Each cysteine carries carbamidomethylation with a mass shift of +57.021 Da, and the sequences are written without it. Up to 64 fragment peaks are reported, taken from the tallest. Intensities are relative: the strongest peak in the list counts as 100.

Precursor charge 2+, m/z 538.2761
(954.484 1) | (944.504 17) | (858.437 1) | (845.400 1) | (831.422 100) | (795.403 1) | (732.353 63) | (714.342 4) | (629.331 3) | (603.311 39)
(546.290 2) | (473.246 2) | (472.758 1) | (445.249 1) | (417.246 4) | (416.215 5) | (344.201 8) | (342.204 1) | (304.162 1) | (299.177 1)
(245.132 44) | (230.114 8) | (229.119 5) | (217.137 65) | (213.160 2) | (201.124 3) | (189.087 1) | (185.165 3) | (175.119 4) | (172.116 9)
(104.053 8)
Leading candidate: MLVEGELER
Certainty: confident
Modifications: none | Calculated monoisotopic mass: 1074.5379 Da | Intensity explained: 94% | Backbone bonds with an ion: 8 of 8 | Measured neutral mass: 1074.538 Da | Order taken from the database: none
Assignments: 175.119 y1, 304.162 y2, 417.246 y3, 546.290 y4, 603.311 y5, 732.353 y6, 831.422 y7, 416.215 y7^2, 944.504 y8, 472.758 y8^2, 245.132 b2, 344.201 b3, 473.246 b4, 714.342 y6-H2O, 217.137 a2, 445.249 a4, 185.165 internal-LV-CO, 201.124 internal-VE-CO, 213.160 internal-LV, 229.119 internal-VE, 342.204 internal-LVE, 104.053 M immonium

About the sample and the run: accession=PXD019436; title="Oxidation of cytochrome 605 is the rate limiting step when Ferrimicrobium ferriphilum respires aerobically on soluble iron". The analysed material came from Ferrimicrobium acidiphilum DSM 19497. Sample details: strain: DSM 19497; material: cells. The digestion used trypsin. Fragment spectra were generated by HCD and measured on Orbitrap Fusion.